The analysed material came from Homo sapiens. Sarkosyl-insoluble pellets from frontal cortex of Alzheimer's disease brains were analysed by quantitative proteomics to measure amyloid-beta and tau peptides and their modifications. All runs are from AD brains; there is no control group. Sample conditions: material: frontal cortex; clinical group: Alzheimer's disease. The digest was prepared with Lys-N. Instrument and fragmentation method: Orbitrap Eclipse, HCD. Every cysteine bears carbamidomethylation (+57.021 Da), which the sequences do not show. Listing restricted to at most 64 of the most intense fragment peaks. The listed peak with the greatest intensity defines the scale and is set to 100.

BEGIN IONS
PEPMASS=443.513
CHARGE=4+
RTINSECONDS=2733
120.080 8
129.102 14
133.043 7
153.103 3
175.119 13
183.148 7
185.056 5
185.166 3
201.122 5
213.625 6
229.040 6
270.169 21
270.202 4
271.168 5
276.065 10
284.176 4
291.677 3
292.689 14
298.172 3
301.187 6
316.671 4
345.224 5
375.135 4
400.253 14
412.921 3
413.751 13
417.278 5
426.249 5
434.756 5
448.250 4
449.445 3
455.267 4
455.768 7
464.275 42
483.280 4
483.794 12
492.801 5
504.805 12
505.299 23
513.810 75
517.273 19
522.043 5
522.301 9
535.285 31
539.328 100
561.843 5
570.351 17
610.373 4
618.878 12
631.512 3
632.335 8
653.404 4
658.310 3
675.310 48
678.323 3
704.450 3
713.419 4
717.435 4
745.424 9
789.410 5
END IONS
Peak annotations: 175.119 = y1 | 292.689 = y4 2+ | 713.419 = y5 | 413.751 = y6 2+ | 464.275 = y7 2+ | 513.810 = y8 2+ | 570.351 = y9 2+ | 618.878 = y10 2+ | 412.921 = y10 3+ | 301.187 = b3 | 448.250 = b4 | 535.285 = b5 | 632.335 = b6 | 316.671 = b6 2+ | 745.424 = b7 | 284.176 = y4-NH3 2+ | 455.267 = y7-H2O 2+ | 455.768 = y7-NH3 2+ | 504.805 = y8-H2O 2+ | 505.299 = y8-NH3 2+ | 561.843 = y9-NH3 2+ | 610.373 = y10-NH3 2+ | 517.273 = b5-H2O | 201.122 = int(VT) | 298.172 = int(SPI) | 120.080 = imm F
Best candidate: KATFSPIVTLEPRRR, 0.99
Modified residues: none
Monoisotopic mass: 1770.0264 Da
Bonds covered: 10 of 14
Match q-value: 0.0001
Taxon: Homo sapiens
Observed mass: 1770.023 Da
Residues whose order the peaks leave open: K1-T3, P12-R14
Looks chimeric with: KTAVCDIPPRGL (3+, m/z 442.91): 345.224 = y3 | 400.253 = b4 | 539.328 = y5 | 675.310 = b6